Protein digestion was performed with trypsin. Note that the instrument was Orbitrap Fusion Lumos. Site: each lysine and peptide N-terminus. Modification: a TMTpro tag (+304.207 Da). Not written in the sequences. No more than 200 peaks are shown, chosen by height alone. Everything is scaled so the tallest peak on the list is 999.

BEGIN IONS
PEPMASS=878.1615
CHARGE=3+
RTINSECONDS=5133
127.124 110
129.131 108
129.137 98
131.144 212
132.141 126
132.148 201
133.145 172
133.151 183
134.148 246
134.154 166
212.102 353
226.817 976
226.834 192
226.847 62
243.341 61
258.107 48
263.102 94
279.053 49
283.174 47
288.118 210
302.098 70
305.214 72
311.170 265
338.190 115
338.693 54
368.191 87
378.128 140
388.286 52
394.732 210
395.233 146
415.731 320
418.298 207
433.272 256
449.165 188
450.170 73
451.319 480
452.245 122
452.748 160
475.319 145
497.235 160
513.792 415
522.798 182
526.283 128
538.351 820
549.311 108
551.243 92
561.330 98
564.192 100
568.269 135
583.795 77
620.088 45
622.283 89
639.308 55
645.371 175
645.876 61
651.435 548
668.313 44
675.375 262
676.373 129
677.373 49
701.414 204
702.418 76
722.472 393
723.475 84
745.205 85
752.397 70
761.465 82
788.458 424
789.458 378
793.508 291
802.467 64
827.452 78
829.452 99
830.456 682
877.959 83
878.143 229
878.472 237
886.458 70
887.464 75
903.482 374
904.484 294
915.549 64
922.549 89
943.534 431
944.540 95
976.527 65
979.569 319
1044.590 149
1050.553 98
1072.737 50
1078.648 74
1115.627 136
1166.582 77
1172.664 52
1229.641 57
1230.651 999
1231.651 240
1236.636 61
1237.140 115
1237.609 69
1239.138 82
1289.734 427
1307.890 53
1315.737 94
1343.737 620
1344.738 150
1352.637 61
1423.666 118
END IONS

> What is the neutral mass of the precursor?
From (m/z − 1.00728) × 3 we get 2631.463 Da.

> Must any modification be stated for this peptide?
Nope.

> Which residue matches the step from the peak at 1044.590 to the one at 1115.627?
The residue mass of alanine (A) is 71.037, which matches the gap of 71.037.

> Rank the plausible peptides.
LGPEEITADIPNVGEAALSK
Confidence in the match: 99%

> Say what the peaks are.
reporter ion 127.124
reporter ion 129.131
reporter ion 129.137
reporter ion 131.144
reporter ion 132.141
reporter ion 132.148
reporter ion 133.145
reporter ion 133.151
reporter ion 134.148
reporter ion 134.154
internal PN 212.102
internal GEA 258.107
internal TAD 288.118
whole tag 305.214
internal PNV 311.170
internal PNVG 368.191
b1 418.298
y1 451.319
b2 475.319
internal PNVGE 497.235
y2 538.351
internal PNVGEA 568.269
y10++ 645.371
y10++ M+1 645.876
y3 651.435
b4 701.414
b4 M+1 702.418
y4 722.472
y4 M+1 723.475
y5 793.508
a5 802.467
b5 830.456
a6 915.549
y6 922.549
b6 943.534
b6 M+1 944.540
y7 979.569
b7 1044.590
y8 1078.648
b8 1115.627
b9 1230.651
b9 M+1 1231.651
y10 1289.734
a10 1315.737
b10 1343.737
b10 M+1 1344.738